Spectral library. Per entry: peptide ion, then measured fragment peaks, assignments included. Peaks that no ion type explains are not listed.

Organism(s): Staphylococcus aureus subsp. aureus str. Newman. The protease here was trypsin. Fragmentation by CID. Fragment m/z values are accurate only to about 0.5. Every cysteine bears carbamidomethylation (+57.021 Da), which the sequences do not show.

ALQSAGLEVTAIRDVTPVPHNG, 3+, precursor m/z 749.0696
1031.26; 44 y(20)²⁺,
967.21; 92 y(19)²⁺,
935.52; 7 y(9),
923.67; 21 y(18)²⁺,
888.05; 100 y(17)²⁺,
859.49; 10 y(16)²⁺,
851.45; 7 b(9)-H2O,
813.54; 11 b(16)²⁺,
803.21; 18 y(15)²⁺,
763.24; 7 b(15)²⁺,
721.52; 26 y(7),
713.35; 31 b(14)²⁺,
687.97; 38 y(20)³⁺,
655.74; 9 b(13)²⁺,
638.51; 12 y(12)²⁺,
620.43; 11 y(6)
Confidence in the match: 99%

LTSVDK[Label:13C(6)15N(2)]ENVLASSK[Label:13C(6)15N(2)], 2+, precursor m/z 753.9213
1292.79; 11 y(12),
1265.72; 9 b(12),
1179.89; 8 b(11) 13C,
1178.83; 18 b(11),
1108.67; 8 b(10) 13C,
1107.73; 27 b(10),
1106.70; 39 y(10),
992.61; 8 y(9) 13C,
991.68; 34 y(9),
856.64; 8 y(8) 13C,
855.56; 35 y(8),
781.55; 10 b(7),
745.13; 100 p-H2O²⁺,
727.61; 12 y(7) 13C,
726.52; 24 y(7),
697.57; 42 y(13)²⁺,
677.05; 11 b(13)²⁺,
647.00; 96 y(12)²⁺,
612.41; 12 y(6),
554.07; 19 y(10)²⁺,
513.26; 14 y(5),
400.24; 15 y(4),
329.25; 11 y(3)
Confidence in the match: 99%

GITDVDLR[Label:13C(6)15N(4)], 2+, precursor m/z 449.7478
728.44; 52 y(6),
627.50; 10 y(5),
601.29; 5 b(6),
512.41; 7 y(4),
486.33; 6 b(5),
440.73; 100 p-H2O²⁺,
413.28; 12 y(3),
364.65; 11 y(6)²⁺,
298.18; 8 y(2),
171.09; 6 b(2)
Confidence in the match: 99%

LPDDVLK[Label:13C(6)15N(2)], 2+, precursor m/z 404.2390
694.39; 93 y(6),
653.27; 5 b(6),
597.33; 28 y(5),
540.35; 3 b(5),
482.32; 3 y(4),
441.14; 5 b(4),
395.04; 11 p-H2O²⁺,
367.33; 6 y(3),
347.67; 100 y(6)²⁺,
211.08; 4 b(2),
183.09; 5 a(2),
137.13; 3 y(1)-H2O
Confidence in the match: 99%